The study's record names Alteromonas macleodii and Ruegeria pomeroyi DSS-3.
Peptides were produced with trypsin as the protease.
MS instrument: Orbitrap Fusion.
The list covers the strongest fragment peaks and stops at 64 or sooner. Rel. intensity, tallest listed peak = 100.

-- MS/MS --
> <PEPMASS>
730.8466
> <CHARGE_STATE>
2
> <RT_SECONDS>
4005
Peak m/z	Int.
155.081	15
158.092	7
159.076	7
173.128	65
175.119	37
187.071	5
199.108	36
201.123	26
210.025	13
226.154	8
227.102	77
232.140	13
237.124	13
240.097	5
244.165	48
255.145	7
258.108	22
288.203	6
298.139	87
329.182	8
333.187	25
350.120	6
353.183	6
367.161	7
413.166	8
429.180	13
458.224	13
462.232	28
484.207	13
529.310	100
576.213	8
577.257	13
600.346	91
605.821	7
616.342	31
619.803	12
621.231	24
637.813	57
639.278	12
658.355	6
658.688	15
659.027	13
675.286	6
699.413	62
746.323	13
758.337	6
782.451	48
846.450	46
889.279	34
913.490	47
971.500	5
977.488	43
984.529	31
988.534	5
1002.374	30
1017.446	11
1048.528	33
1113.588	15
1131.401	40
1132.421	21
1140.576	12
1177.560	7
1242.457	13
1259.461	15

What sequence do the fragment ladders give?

The precursor m/z of 730.8466 at charge 2+ translates to a neutral mass of 1459.679 Da.

y ions: C-terminus first, starting mass water plus a proton (19.018):
y1 175.119: +156.101 = R
y2 232.140: +57.021 = G
y3 333.187: +101.047 = T
y5 529.310: +196.123 = a gap (could be P + V, in either order)
y6 600.346: +71.036 = A
y7 699.413: +99.067 = V
y8 846.450: +147.037 = M(+15.99)
y9 977.488: +131.038 = M
y10 1048.528: +71.040 = A
y11 1177.560: +129.032 = E
MH+ - last y ion: 283.13 = a gap (could be P + W, in either order)

b series (read from the N-terminus; start 1.007, a proton):
b? 187.071: +186.064 = a gap (could be W, or A + D, or E + G, in either order)
b? 413.166: +226.095 = a gap (could be E + P, in either order)
b? 484.207: +71.041 = A

From b 187.071, y 1177.560 and the neutral mass: 97.06 = P

That gives [gap 186.064]PEAMM(ox)VA[gap 196.123]TGR; these steps do not settle the rest.

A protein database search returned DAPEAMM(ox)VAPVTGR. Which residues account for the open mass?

Gap 186.064 -> DA (186.064)
Gap 196.123 -> PV (196.121)
The whole peptide comes to 1459.680 Da, against 1459.679 measured.

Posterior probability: 98%
Ions assigned: {"y1": 175.119, "y2": 232.140, "y3": 333.187, "y5": 529.310, "y6": 600.346, "y7": 699.413, "y8": 846.450, "y9": 977.488, "y10": 1048.528, "y11": 1177.560, "y12(2+)": 637.813, "b2": 187.071, "b4": 413.166, "b5": 484.207, "y1-17": 158.092, "y8-64": 782.451, "y9-64": 913.490, "y10-64": 984.529, "a2": 159.076, "int. APE": 298.139, "int. AMM(ox)": 350.120, "int. PEAM": 429.180, "int. PEAMM(ox)": 576.213, "int. PEAMM(ox)V": 675.286}